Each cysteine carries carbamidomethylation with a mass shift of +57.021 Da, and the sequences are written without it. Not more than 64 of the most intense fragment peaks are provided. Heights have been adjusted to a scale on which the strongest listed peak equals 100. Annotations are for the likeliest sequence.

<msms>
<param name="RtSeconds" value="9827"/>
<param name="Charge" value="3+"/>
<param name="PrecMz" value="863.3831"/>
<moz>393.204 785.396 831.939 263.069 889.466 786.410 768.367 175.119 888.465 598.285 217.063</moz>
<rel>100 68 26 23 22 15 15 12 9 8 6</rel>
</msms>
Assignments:
mz,ion
175.119,y1 +R
785.396,y6
393.204,y6 2+
831.939,y13 2+
263.069,b2 +M[Oxidation]D
768.367,y6-NH3
Proposed peptides: {"M[Oxidation]DSDCWDVQLKFFDPENNRR": "90%"}
PTMs: oxidation on M1 | Chemical formula: C110H162N32O37S2 | Order not shown by the fragments: M1-D2, S3-D7, V8-D14, P15-R19

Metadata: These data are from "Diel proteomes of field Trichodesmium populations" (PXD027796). Hand-picked colonies rinsed in filtered seawater, collected on 0.2 µm filters and flash frozen; SDS protein extraction, tube-gel trypsin digestion; 4 h C18 nanoLC gradient on a Q Exactive HF, MS1 m/z 380-1280, data-dependent acquisition. Recorded for this sample: organism: Trichodesmium; material: colonies of mixed morphology; setting: open ocean surface, subtropical Atlantic; extract: SDS protein extract, tryptic digest. The digestion used trypsin. Instrument = Q Exactive HF.